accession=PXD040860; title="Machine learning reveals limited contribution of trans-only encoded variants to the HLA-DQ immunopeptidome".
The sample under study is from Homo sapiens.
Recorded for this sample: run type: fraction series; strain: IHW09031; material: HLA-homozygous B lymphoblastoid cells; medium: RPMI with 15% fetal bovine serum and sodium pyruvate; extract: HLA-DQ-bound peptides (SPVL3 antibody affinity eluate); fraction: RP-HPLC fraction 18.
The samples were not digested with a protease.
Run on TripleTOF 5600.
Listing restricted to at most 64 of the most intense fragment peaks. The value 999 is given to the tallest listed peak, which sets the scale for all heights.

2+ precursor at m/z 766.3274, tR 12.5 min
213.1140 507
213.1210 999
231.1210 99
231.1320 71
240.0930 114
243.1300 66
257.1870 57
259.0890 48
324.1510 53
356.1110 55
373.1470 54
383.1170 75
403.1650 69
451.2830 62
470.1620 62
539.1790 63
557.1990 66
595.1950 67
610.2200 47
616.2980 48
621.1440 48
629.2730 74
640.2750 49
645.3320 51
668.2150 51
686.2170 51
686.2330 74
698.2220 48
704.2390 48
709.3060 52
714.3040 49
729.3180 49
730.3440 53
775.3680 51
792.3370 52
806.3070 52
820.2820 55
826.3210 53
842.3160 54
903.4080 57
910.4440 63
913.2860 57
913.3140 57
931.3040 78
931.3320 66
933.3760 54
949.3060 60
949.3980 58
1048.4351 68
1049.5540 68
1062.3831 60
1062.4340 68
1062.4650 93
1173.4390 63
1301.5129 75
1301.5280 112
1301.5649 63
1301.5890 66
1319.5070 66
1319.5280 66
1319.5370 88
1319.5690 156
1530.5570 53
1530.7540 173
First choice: EEDNSESSAIEQPP, probable
Calculated mass: 1530.6322 Da
Error: +5.3 ppm
Explained intensity: 32%
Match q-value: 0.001
Source protein: NEDD4 family-interacting protein 2 (NDFIP2, Q9NV92)
Position in protein: 111-124
Observed mass: 1530.640 Da
Ions assigned: 213.12 -> y2, 259.09 -> b2, 704.24 -> b6, 949.31 -> b9, 1062.43 -> b10, 1319.53 -> b12, 324.15 -> y3-NH3, 356.11 -> b3-H2O, 470.16 -> b4-H2O, 557.20 -> b5-H2O, 686.23 -> b6-H2O, 931.33 -> b9-H2O, 1173.44 -> b11-H2O, 1301.51 -> b12-H2O